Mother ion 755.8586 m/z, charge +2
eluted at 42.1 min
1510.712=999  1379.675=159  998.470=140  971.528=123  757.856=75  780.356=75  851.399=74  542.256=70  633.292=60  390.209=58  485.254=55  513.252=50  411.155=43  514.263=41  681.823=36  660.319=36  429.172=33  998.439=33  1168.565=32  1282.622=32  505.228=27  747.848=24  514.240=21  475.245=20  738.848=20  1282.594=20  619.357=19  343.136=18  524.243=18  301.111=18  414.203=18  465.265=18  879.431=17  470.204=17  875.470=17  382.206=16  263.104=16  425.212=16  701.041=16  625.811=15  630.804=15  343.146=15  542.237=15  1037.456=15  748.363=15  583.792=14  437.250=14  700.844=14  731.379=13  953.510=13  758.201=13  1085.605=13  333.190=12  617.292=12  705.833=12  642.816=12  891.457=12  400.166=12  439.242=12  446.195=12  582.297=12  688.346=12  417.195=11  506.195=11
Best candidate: MPNGLFAFQDGTGR, very high
Theoretical neutral mass: 1509.7034 Da; Share of listed intensity explained: 65%; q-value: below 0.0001
Peak assignments:
1510.712=999 [p]  1379.675=159 [y13]  998.470=140 [y9]  971.528=123 [?]  757.856=75 [?]  780.356=75 [y7]  851.399=74 [y8]  542.256=70 [?]  633.292=60 [y6]  390.209=58 [y4]  485.254=55 [a5]  513.252=50 [b5]  411.155=43 [?]  514.263=41 [?]  681.823=36 [y13-NH3^2]  660.319=36 [b6]  429.172=33 [?]  998.439=33 [?]  1168.565=32 [y11]  1282.622=32 [y12]  505.228=27 [y5]  747.848=24 [?]  514.240=21 [?]  475.245=20 [?]  738.848=20 [?]  1282.594=20 [?]  619.357=19 [?]  343.136=18 [?]  524.243=18 [?]  301.111=18 [?]  414.203=18 [?]  465.265=18 [?]  879.431=17 [?]  470.204=17 [?]  875.470=17 [?]  382.206=16 [internal-PNGL]  263.104=16 [?]  425.212=16 [?]  701.041=16 [?]  625.811=15 [?]  630.804=15 [?]  343.146=15 [b3]  542.237=15 [?]  1037.456=15 [?]  748.363=15 [?]  583.792=14 [?]  437.250=14 [?]  700.844=14 [?]  731.379=13 [?]  953.510=13 [?]  758.201=13 [?]  1085.605=13 [?]  333.190=12 [y3]  617.292=12 [?]  705.833=12 [?]  642.816=12 [?]  891.457=12 [?]  400.166=12 [b4]  439.242=12 [?]  446.195=12 [?]  582.297=12 [?]  688.346=12 [?]  417.195=11 [y8-H2O^2]  506.195=11 [?]

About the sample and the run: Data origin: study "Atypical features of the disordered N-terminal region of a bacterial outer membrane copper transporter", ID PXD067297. This sample is of Caulobacter vibrioides NA1000 origin. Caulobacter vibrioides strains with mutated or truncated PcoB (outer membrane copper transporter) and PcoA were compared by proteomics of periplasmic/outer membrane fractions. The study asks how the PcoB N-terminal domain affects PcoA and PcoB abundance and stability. Conditions of this sample: strain: NA1000; medium: PYE. Enzyme: trypsin. Spectra from timsTOF Pro.